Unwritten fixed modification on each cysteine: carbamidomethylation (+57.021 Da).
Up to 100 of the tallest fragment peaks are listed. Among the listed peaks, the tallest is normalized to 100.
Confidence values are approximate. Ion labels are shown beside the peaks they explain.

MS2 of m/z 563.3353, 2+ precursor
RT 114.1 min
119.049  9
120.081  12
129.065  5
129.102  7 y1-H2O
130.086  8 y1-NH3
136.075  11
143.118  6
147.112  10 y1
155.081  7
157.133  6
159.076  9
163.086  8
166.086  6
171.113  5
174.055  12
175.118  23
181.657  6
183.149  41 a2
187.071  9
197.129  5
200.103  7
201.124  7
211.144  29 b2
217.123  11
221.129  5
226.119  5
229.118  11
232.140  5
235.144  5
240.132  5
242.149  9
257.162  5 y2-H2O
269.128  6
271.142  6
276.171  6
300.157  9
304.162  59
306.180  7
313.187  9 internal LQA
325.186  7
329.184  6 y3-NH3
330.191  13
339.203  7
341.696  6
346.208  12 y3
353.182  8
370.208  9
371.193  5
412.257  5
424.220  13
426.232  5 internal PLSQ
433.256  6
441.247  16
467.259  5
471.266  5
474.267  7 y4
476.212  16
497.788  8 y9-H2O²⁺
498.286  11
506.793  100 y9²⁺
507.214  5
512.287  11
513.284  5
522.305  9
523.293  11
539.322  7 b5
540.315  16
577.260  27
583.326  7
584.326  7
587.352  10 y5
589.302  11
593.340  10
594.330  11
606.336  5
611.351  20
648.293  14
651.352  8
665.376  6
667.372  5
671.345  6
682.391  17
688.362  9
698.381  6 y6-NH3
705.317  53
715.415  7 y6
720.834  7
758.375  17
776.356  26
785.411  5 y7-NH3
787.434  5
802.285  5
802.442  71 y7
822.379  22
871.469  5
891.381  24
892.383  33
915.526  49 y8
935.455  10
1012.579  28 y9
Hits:
1. IPLSQLQAQK (prob. 99%)
Molecular formula: C50H88N14O15 | Bonds covered: 8 of 9 | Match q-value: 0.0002 | Protein match: Enoyl-CoA hydratase EchA2 (Enoyl hydrase) (Unsaturated acyl-CoA hydratase) (Crotonase) (echA2, O07179) | Species: Mycobacterium tuberculosis | Measured neutral mass: 1124.656 Da | Residues the ladder does not order: A8-Q9
Likely co-fragmented peptide: QAAVAVAALDAGATGDER (3+, m/z 562.62): y1 175.118, b2 200.103, b3 271.142, y2 304.162, b4 370.208, b5 441.247, y4 476.212, b6 540.315, y5 577.260, b7 611.351, y6 648.293, b8 682.391, y7 705.317, y8 776.356, y9 891.381

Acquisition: The sample material stems from Mycobacterium tuberculosis H37Rv. The digestion used trypsin. Instrument used: Orbitrap Eclipse.